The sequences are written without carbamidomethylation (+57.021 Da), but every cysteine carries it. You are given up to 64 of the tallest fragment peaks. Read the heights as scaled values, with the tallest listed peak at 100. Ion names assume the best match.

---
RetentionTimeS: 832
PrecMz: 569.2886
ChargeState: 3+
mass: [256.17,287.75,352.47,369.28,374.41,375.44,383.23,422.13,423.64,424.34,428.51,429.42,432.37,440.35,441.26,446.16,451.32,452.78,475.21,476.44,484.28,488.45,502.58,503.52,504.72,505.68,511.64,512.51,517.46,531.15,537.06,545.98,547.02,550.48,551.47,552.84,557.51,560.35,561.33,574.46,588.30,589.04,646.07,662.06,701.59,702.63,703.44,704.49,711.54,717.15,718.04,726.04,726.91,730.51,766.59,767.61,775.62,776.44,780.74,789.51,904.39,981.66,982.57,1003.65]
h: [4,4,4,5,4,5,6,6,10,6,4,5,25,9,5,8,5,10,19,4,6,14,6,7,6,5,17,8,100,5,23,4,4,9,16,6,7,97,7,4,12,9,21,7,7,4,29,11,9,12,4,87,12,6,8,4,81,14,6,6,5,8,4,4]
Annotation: 517.46: y13+++, 726.04: y12++, 775.62: y13++, 703.44: y6+, 646.07: y11++, 475.21: y4+, 588.30: y10++, 704.49: y6+ isotope, 452.78: b8++, 550.48: y14+++, 766.59: y13-H2O++, 424.34: b7++, 904.39: b8+, 531.15: b5+, 574.46: y5+, 374.41: y3+, 256.17: b3+
Putative peptide: GVVCDRCGVEVTRAK, 0.99
Formula: C68H120N24O23S2; Calculated mass: 1704.8400 Da; Precursor mass error: +2.3 ppm; Share of listed intensity explained: 48%; Bond coverage: 11 of 14; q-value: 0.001; Residues the ladder does not order: R6-C7, R13-K15

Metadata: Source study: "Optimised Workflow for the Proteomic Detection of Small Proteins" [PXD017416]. Sample: Bacillus subtilis subsp. subtilis str. 168. Sample conditions: strain: 168 trp+; material: cells (intracellular proteins); extract: Lys-C digest; method: LTQ Orbitrap Elite, CID. The method of fragmentation was CID. The fragment scans are low resolution (about ±0.5 m/z).